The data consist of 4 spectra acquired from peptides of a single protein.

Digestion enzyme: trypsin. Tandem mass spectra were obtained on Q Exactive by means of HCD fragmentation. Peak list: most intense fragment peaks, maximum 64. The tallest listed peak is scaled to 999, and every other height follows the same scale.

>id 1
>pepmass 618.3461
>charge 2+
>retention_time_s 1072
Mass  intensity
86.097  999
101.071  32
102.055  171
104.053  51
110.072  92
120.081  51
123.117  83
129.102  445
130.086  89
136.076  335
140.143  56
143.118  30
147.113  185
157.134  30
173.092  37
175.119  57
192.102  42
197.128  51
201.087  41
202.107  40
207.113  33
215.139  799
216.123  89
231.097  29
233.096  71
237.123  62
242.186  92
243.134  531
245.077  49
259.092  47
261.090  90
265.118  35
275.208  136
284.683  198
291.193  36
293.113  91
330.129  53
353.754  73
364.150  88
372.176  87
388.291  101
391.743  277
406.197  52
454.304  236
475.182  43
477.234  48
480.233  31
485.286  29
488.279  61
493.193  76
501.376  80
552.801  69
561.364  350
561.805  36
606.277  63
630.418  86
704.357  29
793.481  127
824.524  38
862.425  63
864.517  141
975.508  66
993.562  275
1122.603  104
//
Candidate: LEEAYEILKK 99%
Peak labels:
imm L/I	86.10
a2	215.14
b2	243.13
y1-H2O	129.10
imm Y	136.08
y8	993.56
y1	147.11
imm E	102.06
y7	864.52
y2	275.21
y6	793.48
y9	1122.60
y3	388.29
int. LK	242.19
int. YE	293.11
y1-NH3	130.09
int. EAY	364.15
b3	372.18
y5	630.42
y4	501.38
int. EEAY	493.19
y9-H2O++	552.80
b5	606.28
y8-H2O++	488.28
int. EEA	330.13
int. YEI	406.20
int. AYEI	477.23
int. EE	259.09
int. EA	201.09
int. EA-CO	173.09
y9++	561.81
int. YE-CO	265.12
int. EE-CO	231.10

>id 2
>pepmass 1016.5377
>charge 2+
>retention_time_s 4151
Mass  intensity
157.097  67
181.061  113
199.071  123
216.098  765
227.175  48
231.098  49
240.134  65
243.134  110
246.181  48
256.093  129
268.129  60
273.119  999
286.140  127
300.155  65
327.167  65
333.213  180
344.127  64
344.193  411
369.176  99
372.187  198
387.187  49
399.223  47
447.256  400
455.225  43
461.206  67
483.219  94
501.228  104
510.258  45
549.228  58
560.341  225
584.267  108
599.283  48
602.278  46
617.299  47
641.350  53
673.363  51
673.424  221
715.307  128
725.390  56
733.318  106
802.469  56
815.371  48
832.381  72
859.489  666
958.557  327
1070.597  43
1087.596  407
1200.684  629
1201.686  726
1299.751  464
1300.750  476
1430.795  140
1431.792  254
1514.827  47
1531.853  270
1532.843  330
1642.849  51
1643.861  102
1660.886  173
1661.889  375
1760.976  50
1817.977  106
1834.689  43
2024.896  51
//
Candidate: SQGVETMVLEVGELLNSVK 99%
Peak labels:
b3	273.12
b2	216.10
y11 13C	1201.69
y8	859.49
y11	1200.68
y12 13C	1300.75
y12	1299.75
a4	344.19
y10	1087.60
y4	447.26
y14 13C	1532.84
y9	958.56
y14	1531.85
y5	560.34
y6	673.42
b4	372.19
y3	333.21
y15	1660.89
y13	1430.80
b3-NH3	256.09
b7-H2O	715.31
int. GVE	286.14
b2-NH3	199.07
int. LE	243.13
b6-H2O	584.27
b7	733.32
b5	501.23
y15-NH3	1643.86
b5-H2O	483.22
b8	832.38
int. VETM	461.21
int. GV	157.10
int. GEL	300.16
int. GVE-H2O	268.13
y7	802.47
int. GVET	387.19
int. ET	231.10
y2	246.18
int. LL	227.18
y14-NH3	1514.83
int. LEVG	399.22
b6	602.28

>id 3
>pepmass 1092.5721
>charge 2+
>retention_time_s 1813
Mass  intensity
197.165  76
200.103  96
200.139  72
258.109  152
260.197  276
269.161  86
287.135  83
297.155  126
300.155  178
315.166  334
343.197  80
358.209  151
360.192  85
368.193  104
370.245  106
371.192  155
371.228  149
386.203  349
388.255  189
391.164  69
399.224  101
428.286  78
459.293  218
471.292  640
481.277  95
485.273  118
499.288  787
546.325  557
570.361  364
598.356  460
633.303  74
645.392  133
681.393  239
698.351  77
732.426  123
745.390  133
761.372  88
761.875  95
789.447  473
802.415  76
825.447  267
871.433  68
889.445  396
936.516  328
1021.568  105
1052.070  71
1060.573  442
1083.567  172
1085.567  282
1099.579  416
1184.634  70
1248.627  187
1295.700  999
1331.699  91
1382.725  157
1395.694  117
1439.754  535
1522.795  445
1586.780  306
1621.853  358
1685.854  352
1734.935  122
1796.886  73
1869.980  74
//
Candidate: KADAIVM[+15.9949]GSPVYFGSVSAQLK 99%
Peak labels:
y12	1295.70
b5	499.29
a5	471.29
y5	546.33
y14	1439.75
y8	789.45
b6	598.36
y15-CH4SO	1522.80
parent-CH4SO++	1060.57
y10	1099.58
b9	889.45
a6	570.36
y16-CH4SO	1621.85
y16	1685.85
b4	386.20
b3	315.17
y9	936.52
y15	1586.78
b11	1085.57
y2	260.20
b9-CH4SO	825.45
b7-CH4SO	681.39
y4	459.29
y3	388.26
b12	1248.63
int. DAI	300.16
parent-H2O++	1083.57
y13	1382.73
int. ADAI	371.19
int. ADA	258.11
a4	358.21
y3-NH3	371.23
y6	645.39
b7	745.39
b3-H2O	297.16
y7	732.43
y17-CH4SO	1734.94
b13	1395.69
y3-H2O	370.25
b11-CH4SO	1021.57
b4-H2O	368.19
int. DAIV	399.22
int. AQ	200.10
b15-H2O++ 13C	761.88
b5-H2O	481.28
b13-CH4SO	1331.70
b15-H2O++	761.37
int. IVM[+15.9949]	360.19
int. SAQ	287.14
b13++	698.35
b8	802.42
y18	1869.98
b18	1796.89
b2	200.14
b12-CH4SO	1184.63
int. VM[+15.9949]GS	391.16
b9-H2O	871.43

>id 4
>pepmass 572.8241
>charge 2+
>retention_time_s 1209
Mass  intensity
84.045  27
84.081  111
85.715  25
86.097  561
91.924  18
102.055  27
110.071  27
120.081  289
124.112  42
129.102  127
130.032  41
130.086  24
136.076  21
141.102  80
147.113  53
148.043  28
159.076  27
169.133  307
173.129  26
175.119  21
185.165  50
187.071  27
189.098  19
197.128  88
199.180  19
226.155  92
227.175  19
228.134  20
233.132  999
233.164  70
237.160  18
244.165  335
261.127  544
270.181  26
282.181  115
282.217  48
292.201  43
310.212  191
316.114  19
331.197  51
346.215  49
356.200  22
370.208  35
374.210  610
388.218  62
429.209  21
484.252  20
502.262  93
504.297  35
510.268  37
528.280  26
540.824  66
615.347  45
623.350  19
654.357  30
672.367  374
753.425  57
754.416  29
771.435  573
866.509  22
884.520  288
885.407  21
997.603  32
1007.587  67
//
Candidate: M[+15.9949]LIVGINGSPK 99%
Peak labels:
a2	233.13
b3	374.21
y8	771.44
imm L/I	86.10
b2	261.13
y7	672.37
y2	244.17
y9	884.52
b3-CH4SO	310.21
y1-H2O	129.10
imm K-NH3	84.08
y5	502.26
y2-H2O	226.16
b2-CH4SO	197.13
parent-CH4SO++	540.82
y4	388.22
y8-H2O	753.43
y1	147.11
y3	331.20
a3	346.22
y6	615.35
y4-H2O	370.21
y10	997.60
y7-H2O	654.36
y8-NH3	754.42
int. IVG	270.18
y1-NH3	130.09
b3-H2O	356.20
y9-H2O	866.51
int. IN	228.13
y5-H2O	484.25
int. LI	227.18
int. LI-CO	199.18

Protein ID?
NADPH-dependent FMN reductase (Cthe_0870, A3DDS5, Acetivibrio thermocellus).

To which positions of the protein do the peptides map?
MLIVGINGSPK (1-11), SQGVETMVLEVGELLNSVK (29-47), LEEAYEILKK (68-77), KADAIVMGSPVYFGSVSAQLK (77-97).

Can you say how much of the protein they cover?
Coverage = 60/195 residues = 31%.